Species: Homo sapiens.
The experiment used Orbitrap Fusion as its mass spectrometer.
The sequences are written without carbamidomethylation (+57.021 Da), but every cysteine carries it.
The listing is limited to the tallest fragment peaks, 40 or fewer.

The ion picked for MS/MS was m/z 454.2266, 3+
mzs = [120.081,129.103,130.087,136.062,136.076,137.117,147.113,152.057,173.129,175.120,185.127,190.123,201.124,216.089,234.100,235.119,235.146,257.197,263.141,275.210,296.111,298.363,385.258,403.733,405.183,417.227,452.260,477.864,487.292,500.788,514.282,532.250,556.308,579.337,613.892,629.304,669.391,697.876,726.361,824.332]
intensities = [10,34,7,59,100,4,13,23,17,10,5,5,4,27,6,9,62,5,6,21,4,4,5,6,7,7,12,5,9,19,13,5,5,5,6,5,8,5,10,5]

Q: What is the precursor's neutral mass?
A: First m/z − 1.00728, then × 3: 1359.658 Da.

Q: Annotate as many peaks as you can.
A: 136.076 is immonium Y, 235.146 is a2, 129.103 is y1-H2O, 275.210 is y2, 500.788 is y9-H3PO4^2, 147.113 is y1, 452.260 is y8-H3PO4^2, 487.292 is y4, 235.119 is internal-PH, 669.391 is y6-H3PO4, 130.087 is y1-NH3, 263.141 is b2, 403.733 is y7-H3PO4^2, 257.197 is y2-H2O, 556.308 is y5-H3PO4

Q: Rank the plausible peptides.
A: YVPPHLS[Phospho]PDKK
P(correct): 0.99

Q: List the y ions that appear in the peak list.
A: y1, y2 and y4.

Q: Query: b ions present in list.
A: b2.